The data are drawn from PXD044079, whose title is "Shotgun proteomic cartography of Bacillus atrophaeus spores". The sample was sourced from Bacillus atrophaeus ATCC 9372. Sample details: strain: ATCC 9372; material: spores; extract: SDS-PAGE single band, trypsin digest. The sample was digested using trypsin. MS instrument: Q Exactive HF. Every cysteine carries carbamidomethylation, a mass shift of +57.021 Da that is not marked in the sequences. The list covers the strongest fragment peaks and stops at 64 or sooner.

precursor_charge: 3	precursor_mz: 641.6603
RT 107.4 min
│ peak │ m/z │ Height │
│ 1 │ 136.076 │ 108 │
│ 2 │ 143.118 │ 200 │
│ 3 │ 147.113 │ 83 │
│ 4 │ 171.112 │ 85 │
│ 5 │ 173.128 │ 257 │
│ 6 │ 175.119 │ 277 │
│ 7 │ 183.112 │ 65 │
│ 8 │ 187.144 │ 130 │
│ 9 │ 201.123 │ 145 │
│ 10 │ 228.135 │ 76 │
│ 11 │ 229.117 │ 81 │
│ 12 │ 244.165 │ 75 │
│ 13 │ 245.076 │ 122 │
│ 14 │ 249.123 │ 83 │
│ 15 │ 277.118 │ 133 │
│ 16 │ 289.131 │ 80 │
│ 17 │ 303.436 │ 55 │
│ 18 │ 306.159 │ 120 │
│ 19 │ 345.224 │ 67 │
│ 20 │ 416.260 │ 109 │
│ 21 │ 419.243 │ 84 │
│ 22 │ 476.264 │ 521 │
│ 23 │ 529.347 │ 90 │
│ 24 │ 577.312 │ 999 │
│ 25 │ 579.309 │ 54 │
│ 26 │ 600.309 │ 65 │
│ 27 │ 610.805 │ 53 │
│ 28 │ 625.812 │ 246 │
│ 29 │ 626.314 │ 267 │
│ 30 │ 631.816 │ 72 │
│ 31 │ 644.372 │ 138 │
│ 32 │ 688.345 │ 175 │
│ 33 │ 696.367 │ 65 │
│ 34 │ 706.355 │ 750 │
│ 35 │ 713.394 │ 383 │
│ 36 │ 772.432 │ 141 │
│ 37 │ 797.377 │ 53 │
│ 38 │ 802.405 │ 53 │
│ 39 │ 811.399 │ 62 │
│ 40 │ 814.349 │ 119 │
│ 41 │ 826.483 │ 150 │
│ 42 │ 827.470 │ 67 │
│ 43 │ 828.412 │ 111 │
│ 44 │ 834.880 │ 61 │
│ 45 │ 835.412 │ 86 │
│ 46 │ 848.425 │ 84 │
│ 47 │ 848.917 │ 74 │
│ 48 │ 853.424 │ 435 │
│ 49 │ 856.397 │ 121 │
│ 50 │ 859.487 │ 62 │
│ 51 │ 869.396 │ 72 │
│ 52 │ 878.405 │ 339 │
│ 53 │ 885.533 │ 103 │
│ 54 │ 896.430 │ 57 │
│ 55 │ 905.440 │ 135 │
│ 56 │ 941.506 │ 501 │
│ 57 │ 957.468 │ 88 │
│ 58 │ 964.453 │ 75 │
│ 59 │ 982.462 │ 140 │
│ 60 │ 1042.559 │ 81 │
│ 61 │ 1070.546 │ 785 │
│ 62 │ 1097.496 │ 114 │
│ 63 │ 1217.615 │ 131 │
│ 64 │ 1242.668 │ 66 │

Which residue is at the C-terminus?
R = arginine.

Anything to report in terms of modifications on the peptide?
No, there is none to report.

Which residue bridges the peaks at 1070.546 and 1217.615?
The residue mass of phenylalanine (F) is 147.068, which matches the gap of 147.069.

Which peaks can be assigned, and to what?
175.12 -> y1 +R, 306.16 -> y2 +M, 419.24 -> y3 +L, 476.26 -> y4 +G, 577.31 -> y5 +T, 706.36 -> y6 +E, 853.42 -> y7 +F, 982.46 -> y8 +E, 1097.50 -> y9 +D, 848.43 -> y14²⁺, 905.44 -> y15²⁺ +N, 228.14 -> b2 +LN, 713.39 -> b6, 826.48 -> b7 +I, 941.51 -> b8 +D, 1070.55 -> b9 +E, 1217.62 -> b10 +F, 289.13 -> y2-NH3, 688.35 -> y6-H2O, 835.41 -> y7-H2O, 964.45 -> y8-H2O, 896.43 -> y15-H2O²⁺, 696.37 -> b6-NH3, 600.31 -> b10-H2O²⁺, 1042.56 -> a9, 143.12 -> int(GL-CO), 171.11 -> int(GL), 201.12 -> int(LD-CO), 229.12 -> int(LD), 245.08 -> int(DE), 249.12 -> int(EF-CO), 277.12 -> int(EF)

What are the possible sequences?
LNTRLDIDEFETGLMR - confident, 99%

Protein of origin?
Lipoprotein (BATR1942_00845, A0ABM5LTH2), residues 74 to 89.